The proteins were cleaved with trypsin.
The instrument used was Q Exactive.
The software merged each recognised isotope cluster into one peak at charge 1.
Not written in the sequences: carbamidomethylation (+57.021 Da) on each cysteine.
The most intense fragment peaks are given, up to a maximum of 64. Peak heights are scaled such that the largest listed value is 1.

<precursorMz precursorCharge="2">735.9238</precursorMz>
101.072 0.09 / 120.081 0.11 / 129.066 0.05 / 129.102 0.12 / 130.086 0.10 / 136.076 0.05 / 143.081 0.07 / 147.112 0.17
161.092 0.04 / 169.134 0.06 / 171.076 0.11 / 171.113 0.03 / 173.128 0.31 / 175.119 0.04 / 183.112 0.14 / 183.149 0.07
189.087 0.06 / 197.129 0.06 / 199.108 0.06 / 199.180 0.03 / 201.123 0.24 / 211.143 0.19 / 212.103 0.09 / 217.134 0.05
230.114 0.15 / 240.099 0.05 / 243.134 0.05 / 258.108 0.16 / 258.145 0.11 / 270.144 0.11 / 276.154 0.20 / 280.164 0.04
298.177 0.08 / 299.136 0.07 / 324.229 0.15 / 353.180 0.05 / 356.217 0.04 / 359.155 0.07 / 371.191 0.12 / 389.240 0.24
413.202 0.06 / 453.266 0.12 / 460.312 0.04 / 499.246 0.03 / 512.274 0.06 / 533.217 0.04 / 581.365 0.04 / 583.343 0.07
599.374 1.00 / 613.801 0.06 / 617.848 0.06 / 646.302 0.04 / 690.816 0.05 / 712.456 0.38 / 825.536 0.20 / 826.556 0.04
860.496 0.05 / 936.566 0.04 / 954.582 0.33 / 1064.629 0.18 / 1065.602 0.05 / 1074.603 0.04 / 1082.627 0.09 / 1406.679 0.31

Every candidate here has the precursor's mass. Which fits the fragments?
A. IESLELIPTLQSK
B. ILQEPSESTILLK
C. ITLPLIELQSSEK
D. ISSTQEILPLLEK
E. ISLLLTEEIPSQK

D, ISSTQEILPLLEK. Matching the b and y ions to the spectrum gives 2 for A, 1 for B, 2 for C, 9 for D and 2 for E.

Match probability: 99%
Labelled peaks: 101.072 immonium Q, 129.102 y1-H2O, 130.086 y1-NH3, 147.112 y1, 161.092 int(ST-CO), 171.076 int(ST-H2O), 173.128 a2, 183.112 b2-H2O, 183.149 int(LP-CO), 189.087 int(ST), 201.123 b2, 211.143 int(LP), 212.103 int(TQ-H2O), 230.114 int(TQ), 240.099 int(QE-H2O), 243.134 int(EI), 258.108 int(QE), 258.145 y2-H2O, 270.144 b3-H2O, 276.154 y2, 324.229 int(ILP), 356.217 int(EIL), 359.155 int(TQE), 371.191 b4-H2O, 389.240 y3, 453.266 int(EILP), 499.246 b5-H2O, 581.365 y5-H2O, 583.343 y10-H2O^2, 599.374 y5, 646.302 b6, 712.456 y6, 825.536 y7, 936.566 y8-H2O, 954.582 y8, 1064.629 y9-H2O